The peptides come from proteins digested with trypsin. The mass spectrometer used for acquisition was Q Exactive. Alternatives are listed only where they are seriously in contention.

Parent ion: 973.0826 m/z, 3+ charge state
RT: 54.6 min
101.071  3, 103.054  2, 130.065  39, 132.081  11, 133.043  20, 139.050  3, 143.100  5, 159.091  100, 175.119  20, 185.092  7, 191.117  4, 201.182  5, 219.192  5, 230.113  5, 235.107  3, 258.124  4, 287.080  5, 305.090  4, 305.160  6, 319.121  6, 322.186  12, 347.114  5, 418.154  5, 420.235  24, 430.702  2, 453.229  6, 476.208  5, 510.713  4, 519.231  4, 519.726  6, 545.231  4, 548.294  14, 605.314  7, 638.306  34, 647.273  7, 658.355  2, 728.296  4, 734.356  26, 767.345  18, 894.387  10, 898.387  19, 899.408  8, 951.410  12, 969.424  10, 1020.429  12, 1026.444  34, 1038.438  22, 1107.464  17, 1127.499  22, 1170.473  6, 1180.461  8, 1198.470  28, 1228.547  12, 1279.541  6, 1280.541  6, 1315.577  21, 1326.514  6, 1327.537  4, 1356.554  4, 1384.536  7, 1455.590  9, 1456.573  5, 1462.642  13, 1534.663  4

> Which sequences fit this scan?
[+304.2054]-DQGEC[+57.0215]GSC[+57.0215]WAFSTTGAMEGQMFR
Certainty: very high
Not ruled out: n/a

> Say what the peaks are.
imm Q: 101.071
imm C(cam): 133.043
imm W: 159.091
y1+: 175.119
int TGA: 230.113
int FS: 235.107
int WA: 258.124
int C[+57.0215]GS-H2O: 287.080
int C[+57.0215]GS: 305.090
y2-NH3+: 305.160
int C[+57.0215]W-CO: 319.121
y2+: 322.186
int C[+57.0215]W: 347.114
int C[+57.0215]WA: 418.154
b1+: 420.235
y3+: 453.229
y8-H2O++: 476.208
b2+: 548.294
b3+: 605.314
y5+: 638.306
b4+: 734.356
y6+: 767.345
b5+: 894.387
y7+: 898.387
b6+: 951.410
y8+: 969.424
b7-H2O+: 1020.429
y9+: 1026.444
b7+: 1038.438
y10+: 1127.499
a8+: 1170.473
b8-H2O+: 1180.461
b8+: 1198.470
y11+: 1228.547
y12+: 1315.577
a9+: 1356.554
b9+: 1384.536
b10+: 1455.590
y13+: 1462.642

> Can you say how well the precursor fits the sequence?
The error is +0.6 ppm relative to the theoretical m/z of 973.0820.

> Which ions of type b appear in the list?
b1, b2, b3, b4, b5, b6, b7, b8, b9 and b10.

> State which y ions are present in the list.
y1, y2, y3, y5, y6, y7, y8, y9, y10, y11, y12 and y13.

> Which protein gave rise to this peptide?
Cathepsin L (CTSL, A0A0D5MDN3), residues 133 to 155.